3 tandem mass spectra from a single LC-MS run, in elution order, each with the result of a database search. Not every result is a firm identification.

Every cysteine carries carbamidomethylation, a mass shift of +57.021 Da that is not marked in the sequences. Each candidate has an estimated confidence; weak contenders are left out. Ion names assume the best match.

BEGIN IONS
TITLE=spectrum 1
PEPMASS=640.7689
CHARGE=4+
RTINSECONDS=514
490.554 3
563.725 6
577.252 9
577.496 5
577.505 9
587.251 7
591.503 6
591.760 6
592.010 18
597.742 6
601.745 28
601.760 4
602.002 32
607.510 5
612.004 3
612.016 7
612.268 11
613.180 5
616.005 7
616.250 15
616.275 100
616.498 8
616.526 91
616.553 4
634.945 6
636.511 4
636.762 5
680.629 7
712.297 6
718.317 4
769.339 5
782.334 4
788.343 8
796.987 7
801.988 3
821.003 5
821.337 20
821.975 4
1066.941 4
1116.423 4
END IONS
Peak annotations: 801.988 -> y22+++, 601.745 -> y22++++, 821.003 -> y23+++, 616.005 -> y23++++, 1116.423 -> y20-H2O++, 616.275 -> precursor-H3PO4++++, 636.511 -> precursor-NH3++++, 616.250 -> y23++++ isotope, 616.498 -> y23++++ 2nd isotope, 616.526 -> precursor-H3PO4++++ isotope, 636.762 -> precursor-NH3++++ isotope
Peptide call: VGPGNHGTEGS[Phospho]GGERHSDTDSDRR
Estimated confidence: outside chance, 15%
Could also be: VGPGNHGTEGSGGERHS[Phospho]DTDSDRR [outside chance, 15%]; VGPGNHGTEGSGGERHSDTDS[Phospho]DRR [outside chance, 15%]; VGPGNHGT[Phospho]EGSGGERHSDTDSDRR [outside chance, 10%]
Measured neutral mass: 2559.046 Da

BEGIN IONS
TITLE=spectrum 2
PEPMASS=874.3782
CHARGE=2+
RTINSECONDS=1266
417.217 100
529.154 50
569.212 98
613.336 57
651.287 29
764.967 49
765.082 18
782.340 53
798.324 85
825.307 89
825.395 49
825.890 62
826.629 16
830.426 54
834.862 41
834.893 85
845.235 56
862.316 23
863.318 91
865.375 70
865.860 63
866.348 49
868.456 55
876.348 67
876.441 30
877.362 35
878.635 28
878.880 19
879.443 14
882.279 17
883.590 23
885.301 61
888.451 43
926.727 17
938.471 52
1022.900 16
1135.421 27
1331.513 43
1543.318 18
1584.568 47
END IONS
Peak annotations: 417.217 -> y3, 613.336 -> y5, 782.340 -> b6, 1331.513 -> b11, 865.860 -> precursor-NH3++
Peptide call: RAEYFDGS[Phospho]EPVQNR
Estimated confidence: uncertain, 55%
Measured neutral mass: 1746.742 Da

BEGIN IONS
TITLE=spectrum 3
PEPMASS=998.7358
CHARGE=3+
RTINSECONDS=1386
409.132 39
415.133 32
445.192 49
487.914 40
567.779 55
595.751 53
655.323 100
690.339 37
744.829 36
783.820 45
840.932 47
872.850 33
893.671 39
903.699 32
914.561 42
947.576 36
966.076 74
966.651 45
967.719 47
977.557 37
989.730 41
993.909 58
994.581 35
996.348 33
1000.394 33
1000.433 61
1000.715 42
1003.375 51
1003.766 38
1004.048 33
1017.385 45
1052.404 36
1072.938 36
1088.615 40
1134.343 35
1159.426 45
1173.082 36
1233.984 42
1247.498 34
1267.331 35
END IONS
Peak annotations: 1017.385 -> b15, 415.133 -> b5-H2O, 966.076 -> precursor-H3PO4+++
Peptide call: SAGCGGGGGAGGGGGSSSGGGSPQSY[Phospho]EELQTQR
Estimated confidence: uncertain, 50%
Could also be: SAGCGGGGGAGGGGGSSSGGGSPQS[Phospho]YEELQTQR [outside chance, 5%]
Measured neutral mass: 2993.186 Da

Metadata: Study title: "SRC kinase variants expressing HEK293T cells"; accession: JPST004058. Material from Homo sapiens was analysed. The sample: strain: HEK293T; material: cell lysate; extract: TiO2 phosphopeptide enrichment. The digesting enzyme was trypsin.